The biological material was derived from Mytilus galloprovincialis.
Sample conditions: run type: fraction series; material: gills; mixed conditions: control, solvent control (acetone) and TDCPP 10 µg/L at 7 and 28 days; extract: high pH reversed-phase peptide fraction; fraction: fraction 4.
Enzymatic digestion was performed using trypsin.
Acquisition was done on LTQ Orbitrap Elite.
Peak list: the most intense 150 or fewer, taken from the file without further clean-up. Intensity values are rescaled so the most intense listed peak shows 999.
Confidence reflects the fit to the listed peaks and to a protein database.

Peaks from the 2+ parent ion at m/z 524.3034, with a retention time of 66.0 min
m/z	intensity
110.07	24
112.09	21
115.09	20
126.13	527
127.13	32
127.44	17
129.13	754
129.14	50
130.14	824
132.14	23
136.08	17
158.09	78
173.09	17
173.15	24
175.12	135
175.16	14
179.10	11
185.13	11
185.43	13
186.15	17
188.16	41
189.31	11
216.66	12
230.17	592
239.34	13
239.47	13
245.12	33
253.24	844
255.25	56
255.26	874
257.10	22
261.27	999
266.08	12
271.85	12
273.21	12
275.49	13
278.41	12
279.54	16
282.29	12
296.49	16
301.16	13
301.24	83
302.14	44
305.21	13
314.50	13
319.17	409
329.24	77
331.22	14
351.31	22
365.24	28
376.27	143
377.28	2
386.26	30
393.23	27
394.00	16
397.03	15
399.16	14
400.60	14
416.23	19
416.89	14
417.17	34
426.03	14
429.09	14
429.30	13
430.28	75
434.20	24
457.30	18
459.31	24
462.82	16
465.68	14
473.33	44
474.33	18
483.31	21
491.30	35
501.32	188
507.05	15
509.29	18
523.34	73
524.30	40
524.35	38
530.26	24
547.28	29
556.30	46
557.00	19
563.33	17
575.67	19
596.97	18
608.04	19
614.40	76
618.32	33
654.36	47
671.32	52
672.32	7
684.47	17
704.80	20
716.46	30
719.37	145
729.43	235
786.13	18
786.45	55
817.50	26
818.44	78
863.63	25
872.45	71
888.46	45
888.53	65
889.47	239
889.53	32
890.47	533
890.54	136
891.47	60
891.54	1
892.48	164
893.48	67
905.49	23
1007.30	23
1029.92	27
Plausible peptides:
* [+229.1629]-VTALDGSR	99%
Calculated monoisotopic mass: 1046.5923 Da | Mass error: -0.1 ppm | Share of listed intensity explained: 45% | Protein match: Lethal(2) giant larvae protein (MGAL_10B072131, A0A8B6C4P6) | Location: 510-517 | Neutral mass: 1046.592 Da
What each peak is: immonium R-NH3 112.09; reporter 126.13; reporter 127.13; reporter 129.13; reporter 129.14; reporter 130.14; y1-NH3 158.09; y1 175.12; whole tag 230.17; y2-NH3 245.12; y3-H2O 301.16; a1 301.24; y3-NH3 302.14; y3 319.17; b1 329.24; y4-NH3 417.17; b2 430.28; y4 434.20; a3 473.33; a3 13C 474.33; b3-H2O 483.31; b3 501.32; precursor++ 524.30; y5-NH3 530.26; y5 547.28; b4 614.40; y6 618.32; y7 719.37; b5 729.43; b6 786.45